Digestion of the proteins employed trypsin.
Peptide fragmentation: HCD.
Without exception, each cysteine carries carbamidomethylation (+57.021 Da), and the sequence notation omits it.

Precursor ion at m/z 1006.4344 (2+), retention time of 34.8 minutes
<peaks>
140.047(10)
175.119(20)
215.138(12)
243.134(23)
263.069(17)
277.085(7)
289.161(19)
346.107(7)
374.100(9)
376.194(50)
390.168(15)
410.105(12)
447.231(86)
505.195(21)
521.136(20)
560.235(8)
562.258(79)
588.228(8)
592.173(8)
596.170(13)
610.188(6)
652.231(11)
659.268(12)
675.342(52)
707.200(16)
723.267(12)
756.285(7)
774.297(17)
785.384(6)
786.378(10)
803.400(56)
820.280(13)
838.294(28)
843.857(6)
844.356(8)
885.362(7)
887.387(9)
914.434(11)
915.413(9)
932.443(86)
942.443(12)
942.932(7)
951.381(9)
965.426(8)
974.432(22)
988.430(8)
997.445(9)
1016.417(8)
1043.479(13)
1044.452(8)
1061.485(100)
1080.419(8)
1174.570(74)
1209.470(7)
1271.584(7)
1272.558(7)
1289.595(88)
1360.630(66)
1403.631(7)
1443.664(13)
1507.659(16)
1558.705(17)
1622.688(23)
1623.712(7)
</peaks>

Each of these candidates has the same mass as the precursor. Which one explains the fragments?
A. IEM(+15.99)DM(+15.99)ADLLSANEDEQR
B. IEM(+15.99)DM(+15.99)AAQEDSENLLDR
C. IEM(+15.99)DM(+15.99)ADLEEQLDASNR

Option: C; peptide: IEM(+15.99)DM(+15.99)ADLEEQLDASNR. Matched b and y ions per candidate: 15 for A, 11 for B and 24 for C.

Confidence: confident
Peaks accounted for: {"175.119": "y1", "215.138": "a2", "243.134": "b2", "263.069": "internal-M(+15.99)D", "277.085": "internal-EM(+15.99)", "289.161": "y2", "376.194": "y3", "390.168": "b3", "410.105": "internal-M(+15.99)DM(+15.99)", "447.231": "y4", "505.195": "b4", "562.258": "y5", "588.228": "b5-CH4SO", "652.231": "b5", "659.268": "b6-CH4SO", "675.342": "y6", "723.267": "b6", "774.297": "b7-CH4SO", "785.384": "y7-H2O", "786.378": "y7-NH3", "803.400": "y7", "820.280": "b7-H2O", "838.294": "b7", "885.362": "y15(2+)", "887.387": "b8-CH4SO", "914.434": "y8-H2O", "915.413": "y8-NH3", "932.443": "y8", "951.381": "b8", "974.432": "p-CH4SO(2+)", "1016.417": "b9-CH4SO", "1043.479": "y9-H2O", "1044.452": "y9-NH3", "1061.485": "y9", "1080.419": "b9", "1174.570": "y10", "1209.470": "b10", "1271.584": "y11-H2O", "1272.558": "y11-NH3", "1289.595": "y11", "1360.630": "y12", "1443.664": "y13-CH4SO", "1507.659": "y13", "1558.705": "y14-CH4SO", "1622.688": "y14"}